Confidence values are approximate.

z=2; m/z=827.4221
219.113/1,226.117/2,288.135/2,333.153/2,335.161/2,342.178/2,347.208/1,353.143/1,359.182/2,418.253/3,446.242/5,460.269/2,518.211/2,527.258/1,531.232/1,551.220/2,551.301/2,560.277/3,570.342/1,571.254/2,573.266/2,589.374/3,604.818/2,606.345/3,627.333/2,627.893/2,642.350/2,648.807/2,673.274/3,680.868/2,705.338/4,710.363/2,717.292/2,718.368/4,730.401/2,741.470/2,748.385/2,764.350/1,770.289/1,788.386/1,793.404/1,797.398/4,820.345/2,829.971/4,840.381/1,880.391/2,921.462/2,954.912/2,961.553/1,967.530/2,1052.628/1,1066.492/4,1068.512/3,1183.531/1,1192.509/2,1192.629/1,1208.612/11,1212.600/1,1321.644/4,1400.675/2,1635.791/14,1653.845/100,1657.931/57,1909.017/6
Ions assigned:
460.269,y4
1208.612,y10
604.818,y10^2+
718.368,y12^2+
219.113,b2
333.153,b3
446.242,b4
560.277,b5
1066.492,b9
1653.845,precursor
Candidates:
  AFNINEDYVKEIAK (fairly high, 90%)
Molecular formula: C75H116N18O24
Monoisotopic mass: 1652.8410 Da
Matched intensity: 43%
Backbone bonds with an ion: 6 of 13
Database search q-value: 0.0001
Neutral mass: 1652.830 Da

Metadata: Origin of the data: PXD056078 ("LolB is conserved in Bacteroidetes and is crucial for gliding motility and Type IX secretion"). Material from Flavobacterium johnsoniae was analysed. The enzyme used for digestion was trypsin. Measured on timsTOF Pro.